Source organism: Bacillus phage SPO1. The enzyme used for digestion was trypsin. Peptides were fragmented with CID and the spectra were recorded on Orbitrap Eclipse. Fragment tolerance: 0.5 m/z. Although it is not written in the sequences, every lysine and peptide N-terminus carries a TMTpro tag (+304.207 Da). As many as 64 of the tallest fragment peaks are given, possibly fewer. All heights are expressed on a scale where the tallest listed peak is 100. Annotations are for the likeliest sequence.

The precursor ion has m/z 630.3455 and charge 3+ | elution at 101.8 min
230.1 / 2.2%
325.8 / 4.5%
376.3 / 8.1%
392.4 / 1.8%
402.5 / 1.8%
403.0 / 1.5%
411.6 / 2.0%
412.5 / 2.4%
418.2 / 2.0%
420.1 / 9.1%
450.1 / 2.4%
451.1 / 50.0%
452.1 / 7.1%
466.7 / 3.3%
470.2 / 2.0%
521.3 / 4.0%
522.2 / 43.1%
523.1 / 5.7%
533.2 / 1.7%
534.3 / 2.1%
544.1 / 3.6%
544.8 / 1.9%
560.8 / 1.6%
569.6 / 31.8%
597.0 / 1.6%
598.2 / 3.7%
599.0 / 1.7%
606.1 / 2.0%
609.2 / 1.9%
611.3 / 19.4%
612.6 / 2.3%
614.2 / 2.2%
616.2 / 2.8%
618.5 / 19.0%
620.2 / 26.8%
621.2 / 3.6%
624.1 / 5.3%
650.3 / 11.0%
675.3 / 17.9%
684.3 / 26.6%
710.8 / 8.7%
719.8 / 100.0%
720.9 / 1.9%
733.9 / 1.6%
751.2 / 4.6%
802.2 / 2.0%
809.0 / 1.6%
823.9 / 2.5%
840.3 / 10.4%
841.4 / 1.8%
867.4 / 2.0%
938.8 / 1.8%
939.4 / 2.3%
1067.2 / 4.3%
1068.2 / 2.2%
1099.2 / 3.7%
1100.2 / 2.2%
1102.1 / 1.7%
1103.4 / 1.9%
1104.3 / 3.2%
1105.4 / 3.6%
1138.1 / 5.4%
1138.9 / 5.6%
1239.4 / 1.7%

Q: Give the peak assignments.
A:
451.1: y1
522.2: y2
650.3: y3
751.2: y4
376.3: y4^2+
411.6: y5^2+
939.4: b6
470.2: b6^2+
534.3: b7^2+
569.6: b8^2+
1239.4: b9
620.2: b9^2+
684.3: b10^2+
466.7: y6-H2O^2+
611.3: b9-H2O^2+
675.3: b10-H2O^2+
710.8: b11-H2O^2+ or y11-NH3^2+
719.8: b11^2+ or y11^2+
523.1: y2 isotope

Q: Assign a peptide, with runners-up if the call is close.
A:
- FGSDLDQATQAK | 99%